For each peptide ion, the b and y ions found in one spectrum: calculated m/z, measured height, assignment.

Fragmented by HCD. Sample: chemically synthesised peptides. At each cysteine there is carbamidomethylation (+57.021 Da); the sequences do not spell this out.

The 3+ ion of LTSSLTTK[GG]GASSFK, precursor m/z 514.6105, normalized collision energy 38
	[147.11] 250 y1
	[215.14] 290 b2
	[270.14] 190 y5^2
	[294.18] 230 y2
	[302.17] 50 b3
	[381.21] 160 y3
	[389.20] 90 b4
	[419.72] 70 y7^2
	[468.25] 300 y4
	[470.25] 100 y8^2
	[502.27] 20 b9^2
	[520.77] 60 y9^2
	[539.28] 150 y5
	[577.31] 20 y10^2
	[596.30] 999 y6
	[603.33] 10 b6
	[664.35] 10 y12^2
	[838.44] 280 y7
	[939.49] 300 y8
	[1040.54] 360 y9
	[1153.62] 60 y10
	[1240.65] 30 y11

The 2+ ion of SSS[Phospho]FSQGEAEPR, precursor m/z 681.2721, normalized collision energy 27
	[175.07] 130 b2
	[175.12] 50 y1
	[272.17] 929 y2
	[342.07] 80 b3
	[393.69] 30 y7^2
	[401.21] 200 y3
	[437.21] 30 y8^2
	[472.25] 340 y4
	[510.74] 50 y9^2
	[576.17] 40 b5
	[601.29] 170 y5
	[658.32] 999 y6
	[786.37] 529 y7
	[873.41] 919 y8
	[1020.47] 300 y9
	[1187.47] 50 y10

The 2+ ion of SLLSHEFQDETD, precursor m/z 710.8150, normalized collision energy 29
	[134.04] 150 y1
	[201.12] 370 b2
	[235.09] 999 y2
	[314.21] 70 b3
	[364.14] 30 y3
	[401.24] 30 b4
	[471.74] 30 b8^2
	[479.16] 20 y4
	[529.25] 190 b9^2
	[538.30] 60 b5
	[593.77] 90 b10^2
	[607.22] 20 y5
	[644.30] 180 b11^2
	[667.34] 270 b6
	[814.41] 320 b7
	[942.47] 460 b8
	[1020.39] 20 y8
	[1057.49] 470 b9
	[1107.42] 50 y9
	[1186.54] 669 b10
	[1220.51] 50 y10

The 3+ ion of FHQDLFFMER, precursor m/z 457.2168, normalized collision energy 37
	[175.12] 599 y1
	[264.61] 40 b4^2
	[285.13] 749 b2
	[291.64] 10 y4^2
	[304.16] 240 y2
	[413.19] 190 b3
	[435.20] 809 y3
	[528.22] 599 b4
	[582.27] 999 y4
	[641.30] 230 b5
	[729.34] 200 y5
	[788.37] 50 b6

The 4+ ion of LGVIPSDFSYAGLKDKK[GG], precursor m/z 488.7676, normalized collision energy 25
	[171.11] 60 b2
	[261.16] 40 y1
	[270.18] 529 b3
	[383.27] 330 b4
	[389.25] 30 y2
	[401.74] 40 y6^2
	[424.23] 120 y10^3
	[437.26] 100 y7^2
	[462.57] 20 y11^3
	[480.32] 80 b5
	[504.28] 30 y3
	[518.79] 290 y8^2
	[523.94] 390 y13^3
	[561.63] 40 y14^3
	[562.31] 999 y9^2
	[564.64] 50 b16^3
	[567.35] 30 b6
	[632.37] 50 y4
	[635.84] 649 y10^2
	[682.38] 170 b7
	[693.36] 480 y11^2
	[736.87] 220 y12^2
	[785.40] 200 y13^2
	[802.48] 80 y6
	[873.52] 70 y7

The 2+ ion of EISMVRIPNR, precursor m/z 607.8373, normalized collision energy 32
	[175.12] 999 y1
	[243.13] 125 b2
	[386.21] 500 y3
	[499.30] 250 y4
	[543.32] 874 y9^2
	[1040.56] 375 b9

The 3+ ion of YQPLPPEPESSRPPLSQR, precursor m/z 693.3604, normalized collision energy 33
	[175.12] 100 y1
	[292.13] 270 b2
	[349.20] 20 y6^2
	[389.18] 20 b3
	[502.27] 20 b4
	[514.29] 30 y9^2
	[599.32] 50 b5
	[627.33] 360 y11^2
	[691.85] 40 y12^2
	[697.40] 100 y6
	[740.38] 260 y13^2
	[788.91] 999 y14^2
	[845.45] 90 y15^2
	[893.98] 839 y16^2

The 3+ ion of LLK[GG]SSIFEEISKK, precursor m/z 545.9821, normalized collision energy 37
	[147.11] 659 y1
	[227.18] 390 b2
	[275.21] 430 y2
	[362.24] 839 y3
	[440.74] 120 y7^2
	[469.31] 340 b3
	[475.32] 410 y4
	[497.28] 100 y8^2
	[556.35] 90 b4
	[604.37] 669 y5
	[643.38] 300 b5
	[733.41] 809 y6
	[756.46] 360 b6
	[880.48] 999 y7
	[993.56] 90 y8
	[1080.59] 110 y9
	[1167.63] 250 y10

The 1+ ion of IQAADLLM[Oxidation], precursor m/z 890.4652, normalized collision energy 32
	[166.05] 669 y1
	[242.15] 929 b2
	[279.14] 949 y2
	[313.19] 789 b3
	[384.22] 90 b4
	[392.22] 150 y3
	[499.25] 999 b5
	[612.34] 500 b6
	[649.32] 110 y6
	[725.42] 190 b7

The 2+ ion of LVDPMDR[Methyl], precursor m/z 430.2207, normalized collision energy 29
	[189.13] 250 y1
	[213.16] 160 b2
	[266.63] 100 y4^2
	[304.16] 40 y2
	[324.14] 20 y5^2
	[328.19] 60 b3
	[435.20] 40 y3
	[532.25] 999 y4
	[647.28] 490 y5

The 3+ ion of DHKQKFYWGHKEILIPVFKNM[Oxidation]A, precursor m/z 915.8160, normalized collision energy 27
	[237.09] 48 y2
	[253.09] 380 b2
	[351.13] 238 y3
	[381.19] 190 b3
	[479.23] 143 y4
	[509.25] 143 b4
	[626.30] 190 y5
	[664.32] 95 b10^2
	[728.37] 238 b11^2
	[792.89] 143 b12^2
	[822.42] 999 y7
	[849.43] 238 b13^2
	[905.97] 380 b14^2
	[935.50] 143 y8
	[947.47] 48 b7
	[962.52] 951 b15^2
	[1048.59] 48 y9
	[1060.58] 95 b17^2
	[1119.10] 48 y18^2
	[1134.11] 95 b18^2
	[1183.13] 95 y19^2
	[1198.16] 48 b19^2

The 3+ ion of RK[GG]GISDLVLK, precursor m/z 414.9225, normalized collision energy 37
	[147.11] 789 y1
	[200.13] 70 b2^2
	[228.64] 20 b3^2
	[260.20] 999 y2
	[359.27] 480 y3
	[399.25] 370 b2
	[456.27] 250 b3
	[472.35] 360 y4
	[569.35] 140 b4
	[587.38] 210 y5
	[656.38] 50 b5
	[674.41] 460 y6
	[771.41] 390 b6
	[884.49] 70 b7

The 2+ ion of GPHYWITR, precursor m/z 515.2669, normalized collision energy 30
	[155.08] 80 b2
	[175.12] 140 y1
	[276.17] 70 y2
	[292.14] 330 b3
	[389.25] 140 y3
	[438.23] 989 y6^2
	[455.20] 80 b4
	[486.76] 110 y7^2
	[575.33] 619 y4
	[641.28] 40 b5
	[738.39] 999 y5
	[754.37] 30 b6
	[855.41] 20 b7
	[875.45] 430 y6

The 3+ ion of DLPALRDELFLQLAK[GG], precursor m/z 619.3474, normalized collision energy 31
	[229.12] 330 b2
	[261.16] 999 y1
	[287.17] 20 y4^2
	[326.17] 20 b3
	[332.19] 809 y2
	[343.71] 20 y5^2
	[417.25] 20 y6^2
	[445.28] 410 y3
	[512.28] 30 b9^2
	[538.31] 30 y8^2
	[573.34] 160 y4
	[585.81] 60 b10^2
	[642.35] 30 b11^2
	[666.39] 20 b6
	[673.88] 10 y10^2
	[686.42] 140 y5
	[730.42] 20 y11^2
	[762.92] 20 b13^2
	[765.94] 70 y12^2
	[814.46] 669 y13^2
	[833.49] 70 y6
	[910.46] 70 b8
	[1023.55] 120 b9
	[1170.62] 100 b10
	[1283.70] 20 b11
	[1411.76] 10 b12